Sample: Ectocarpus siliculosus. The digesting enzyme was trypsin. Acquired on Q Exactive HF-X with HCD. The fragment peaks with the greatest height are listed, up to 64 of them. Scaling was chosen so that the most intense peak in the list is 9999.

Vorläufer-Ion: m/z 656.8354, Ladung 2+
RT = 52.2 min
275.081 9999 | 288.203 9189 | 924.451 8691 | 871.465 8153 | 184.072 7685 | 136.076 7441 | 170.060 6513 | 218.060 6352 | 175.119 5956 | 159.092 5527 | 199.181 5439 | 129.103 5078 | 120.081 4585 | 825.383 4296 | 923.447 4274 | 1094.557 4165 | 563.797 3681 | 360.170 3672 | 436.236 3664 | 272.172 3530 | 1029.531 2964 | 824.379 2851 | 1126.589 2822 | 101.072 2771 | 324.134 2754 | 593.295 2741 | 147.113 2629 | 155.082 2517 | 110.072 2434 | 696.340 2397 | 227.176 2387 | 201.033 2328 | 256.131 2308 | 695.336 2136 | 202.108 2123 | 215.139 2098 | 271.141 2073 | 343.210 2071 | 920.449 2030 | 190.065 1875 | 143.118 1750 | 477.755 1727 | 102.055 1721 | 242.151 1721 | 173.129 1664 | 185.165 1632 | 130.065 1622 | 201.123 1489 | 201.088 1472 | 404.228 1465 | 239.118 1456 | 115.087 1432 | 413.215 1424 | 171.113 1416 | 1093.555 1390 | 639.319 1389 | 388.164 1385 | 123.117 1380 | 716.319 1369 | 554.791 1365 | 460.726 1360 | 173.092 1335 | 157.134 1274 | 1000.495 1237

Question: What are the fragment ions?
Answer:
175.119 y1
404.228 y3
871.465 y7
436.236 y7^2+
1029.531 y9
1126.589 y10
563.797 y10^2+
477.755 y8-18^2+
554.791 y10-18^2+
101.072 immonium Q
102.055 immonium E
159.092 immonium W

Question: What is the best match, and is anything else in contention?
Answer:
1. WPGTPEQLTQR (99%)
Likely also present: GC[Carbamidomethyl]GIVEYEDIR/2 at m/z 655.81, with b2 218.060, b3 275.081, y2 288.203, b4 388.164, y5 695.336, y6 824.379, y7 923.447, y9 1093.555